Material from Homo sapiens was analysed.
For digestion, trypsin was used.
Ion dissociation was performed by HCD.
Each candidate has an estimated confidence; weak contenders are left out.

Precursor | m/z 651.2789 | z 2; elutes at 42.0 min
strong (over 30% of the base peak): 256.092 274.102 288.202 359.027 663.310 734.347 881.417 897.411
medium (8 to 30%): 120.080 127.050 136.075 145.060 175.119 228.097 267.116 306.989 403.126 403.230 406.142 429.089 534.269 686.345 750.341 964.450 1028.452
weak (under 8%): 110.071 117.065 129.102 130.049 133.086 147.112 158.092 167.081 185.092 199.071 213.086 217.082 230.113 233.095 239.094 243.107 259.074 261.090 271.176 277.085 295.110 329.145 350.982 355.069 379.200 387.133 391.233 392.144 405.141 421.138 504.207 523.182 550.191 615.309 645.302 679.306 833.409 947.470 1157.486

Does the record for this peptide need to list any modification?
Yes. The peptide carries the following: oxidation on M4.

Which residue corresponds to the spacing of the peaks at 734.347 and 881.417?
For a gap of 147.070, the match is phenylalanine (F), with residue mass 147.068.

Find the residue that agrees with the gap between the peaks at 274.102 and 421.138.
Measured gap 147.036 versus residue mass 147.035: a match to methionine (M) with oxidation.

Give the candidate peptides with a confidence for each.
GSEM[+15.9949]FAEMDLR (prob. 99%)

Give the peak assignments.
- y(1), 175.119
- y(2), 288.202
- y(3), 403.230
- y(4), 534.269
- y(5), 663.310
- y(6), 734.347
- y(7), 881.417
- y(8), 1028.452
- y(9), 1157.486
- b(2), 145.060
- b(3), 274.102
- b(4), 421.138
- y(1)-17, 158.092
- y(2)-17, 271.176
- y(5)-18, 645.302
- y(8)-64, 964.450
- b(2)-18, 127.050
- b(3)-18, 256.092
- b(4)-18, 403.126
- b(5)-64, 504.207
- b(5)-18, 550.191
- a(2), 117.065
- internal SE-18, 199.071
- internal SE, 217.082
- internal EM-28, 233.095
- internal EM[+15.9949]-18, 259.074
- internal EM, 261.090
- internal M[+15.9949]F-28, 267.116
- internal EM[+15.9949], 277.085
- internal M[+15.9949]F, 295.110
- imm. F, 120.080

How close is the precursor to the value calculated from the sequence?
The deviation from the calculated m/z of 651.2787 is +0.4 ppm.

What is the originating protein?
Lysozyme g-like protein 2 (LYG2, Q86SG7), residues 65 to 75.

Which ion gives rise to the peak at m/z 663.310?
mz=663.310; ion=y(5); description=the last 5 residues (EMDLR), charge 1+